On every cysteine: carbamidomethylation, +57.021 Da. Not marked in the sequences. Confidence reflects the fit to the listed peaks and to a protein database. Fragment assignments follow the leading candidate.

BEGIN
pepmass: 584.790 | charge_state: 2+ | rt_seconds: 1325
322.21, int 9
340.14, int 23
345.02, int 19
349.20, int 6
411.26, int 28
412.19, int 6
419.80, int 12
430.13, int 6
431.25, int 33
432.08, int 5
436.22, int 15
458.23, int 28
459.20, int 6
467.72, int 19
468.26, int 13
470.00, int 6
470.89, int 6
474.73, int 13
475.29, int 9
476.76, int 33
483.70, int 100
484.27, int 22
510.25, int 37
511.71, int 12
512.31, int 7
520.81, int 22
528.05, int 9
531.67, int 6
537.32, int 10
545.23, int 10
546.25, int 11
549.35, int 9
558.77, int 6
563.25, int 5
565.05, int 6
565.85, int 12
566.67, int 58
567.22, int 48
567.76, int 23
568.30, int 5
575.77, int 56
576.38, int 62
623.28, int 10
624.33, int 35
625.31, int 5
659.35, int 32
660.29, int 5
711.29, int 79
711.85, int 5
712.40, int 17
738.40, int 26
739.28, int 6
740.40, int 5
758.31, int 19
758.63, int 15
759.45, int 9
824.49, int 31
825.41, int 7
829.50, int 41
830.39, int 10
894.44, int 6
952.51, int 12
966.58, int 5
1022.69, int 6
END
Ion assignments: 349.20: y3, 436.22: y4, 537.32: y5, 624.33: y6, 711.29: y7, 824.49: y8, 952.51: y9, 476.76: y9^2, 345.02: b3, 458.23: b4, 545.23: b5, 430.13: a4, 575.77: parent-H2O^2, 459.20: b4+i, 625.31: y6+i, 825.41: y8+i
Candidate sequences:
  TDQLSSTSTTK: 0.99
Modifications: none | Matched intensity: 29% | Backbone bonds with an ion: 7 of 10 | Precursor neutral mass: 1167.565 Da | Residues the ladder does not order: T1-D2, T9-K11

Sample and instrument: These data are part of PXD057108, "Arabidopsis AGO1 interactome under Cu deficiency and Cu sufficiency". organism=Arabidopsis thaliana. Recorded for this sample: strain: Col-0; material: seedlings; time: 12 days growth; extract: Strep-Tactin affinity purification of TST-AGO1 complexes. Protease for the digest: trypsin. The instrument was Orbitrap Fusion, and the fragmentation method was CID. The fragment scans are low resolution (about ±0.5 m/z).